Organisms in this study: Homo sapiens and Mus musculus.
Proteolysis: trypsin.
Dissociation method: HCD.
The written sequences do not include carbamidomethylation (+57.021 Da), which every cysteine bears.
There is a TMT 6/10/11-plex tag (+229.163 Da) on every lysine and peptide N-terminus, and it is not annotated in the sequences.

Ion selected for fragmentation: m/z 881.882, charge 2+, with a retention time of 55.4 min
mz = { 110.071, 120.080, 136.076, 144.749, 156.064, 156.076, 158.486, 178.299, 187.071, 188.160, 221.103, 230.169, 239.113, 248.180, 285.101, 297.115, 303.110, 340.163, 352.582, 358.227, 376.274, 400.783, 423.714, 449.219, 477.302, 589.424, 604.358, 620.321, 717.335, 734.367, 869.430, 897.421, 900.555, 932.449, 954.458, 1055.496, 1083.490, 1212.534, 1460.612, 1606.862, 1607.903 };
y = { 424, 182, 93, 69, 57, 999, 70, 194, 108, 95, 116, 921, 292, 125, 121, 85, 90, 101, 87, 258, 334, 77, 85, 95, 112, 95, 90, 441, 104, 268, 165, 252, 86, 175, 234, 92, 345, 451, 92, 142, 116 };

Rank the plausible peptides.
QFDNYGEEFTM(+15.99)H [very high, 99%]

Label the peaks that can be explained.
y1 at 156.076, y2 at 303.110, b1 at 358.227, b3 at 620.321, b4 at 734.367, b5 at 897.421, b6 at 954.458, b7 at 1083.490, b8 at 1212.534, y2-64 at 239.113, y2-18 at 285.101, y3-64 at 340.163, b4-17 at 717.335, a2 at 477.302, a5 at 869.430, a7 at 1055.496, internal GE at 187.071, Imm-H at 110.071, Imm-F at 120.080, Imm-Y at 136.076, whole tag at 230.169

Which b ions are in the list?
b1, b3, b4, b5, b6, b7 and b8.

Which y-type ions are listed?
y1 and y2.

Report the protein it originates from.
ATP-dependent RNA helicase DDX1 (DDX1, Q92499, Homo sapiens), residues 178 to 189; number of other genes with the same peptide: 1.